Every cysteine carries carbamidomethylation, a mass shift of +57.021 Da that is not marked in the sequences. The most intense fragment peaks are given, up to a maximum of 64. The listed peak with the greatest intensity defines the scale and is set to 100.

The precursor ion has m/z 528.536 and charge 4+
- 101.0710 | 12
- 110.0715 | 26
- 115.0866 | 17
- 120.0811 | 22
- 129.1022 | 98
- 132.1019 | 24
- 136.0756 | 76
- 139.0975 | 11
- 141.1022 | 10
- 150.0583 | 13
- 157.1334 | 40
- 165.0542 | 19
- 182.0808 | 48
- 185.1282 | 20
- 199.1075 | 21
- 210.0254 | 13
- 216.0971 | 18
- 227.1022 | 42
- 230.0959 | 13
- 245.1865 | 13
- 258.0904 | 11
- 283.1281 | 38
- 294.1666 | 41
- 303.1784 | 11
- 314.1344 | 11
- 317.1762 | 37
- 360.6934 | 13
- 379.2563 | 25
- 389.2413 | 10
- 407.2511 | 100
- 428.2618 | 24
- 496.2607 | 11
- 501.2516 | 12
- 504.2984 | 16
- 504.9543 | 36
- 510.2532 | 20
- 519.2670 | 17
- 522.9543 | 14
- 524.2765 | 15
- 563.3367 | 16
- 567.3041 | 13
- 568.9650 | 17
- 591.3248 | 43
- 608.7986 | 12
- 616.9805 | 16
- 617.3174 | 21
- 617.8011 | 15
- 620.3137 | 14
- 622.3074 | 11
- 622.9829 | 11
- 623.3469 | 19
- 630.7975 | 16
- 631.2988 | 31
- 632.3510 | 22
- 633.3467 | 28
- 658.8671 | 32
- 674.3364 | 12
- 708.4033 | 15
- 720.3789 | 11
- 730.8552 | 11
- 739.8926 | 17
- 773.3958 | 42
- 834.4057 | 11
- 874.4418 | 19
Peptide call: RHLPESQSSSVRTSDKAIL [near certain, 99%]
Modified residues: none; Monoisotopic mass: 2110.1131 Da; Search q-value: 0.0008; Observed mass: 2110.115 Da; Order not shown by the fragments: R1-H2, S8-D15, K16-A17
What each peak is: Q immonium 101.07, H immonium 110.07, y1 132.10, y2 245.19, b2 294.17, PES internal 314.13, b5(2+) 317.18, b6(2+) 360.69, a3 379.26, b3-18 389.24, b3 407.25, b4 504.30, parent-17(4+) 524.28, y16(3+) 568.97, b17(3+) 622.98, y12-18(2+) 623.35, y12(2+) 632.35, b5 633.35, b12-17(2+) 674.34, b6 720.38, y14(2+) 739.89, b15(2+) 834.41

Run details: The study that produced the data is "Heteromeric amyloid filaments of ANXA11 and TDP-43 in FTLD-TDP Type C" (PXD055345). The origin of the sample is Homo sapiens. Sample conditions: material: prefrontal cortex, sarkosyl-insoluble filament extract; clinical group: FTLD-TDP type C; extract: sarkosyl-insoluble, chymotrypsin digest; fraction: 3. Protease: chymotrypsin. Instrument: Q Exactive Plus; fragmentation: HCD.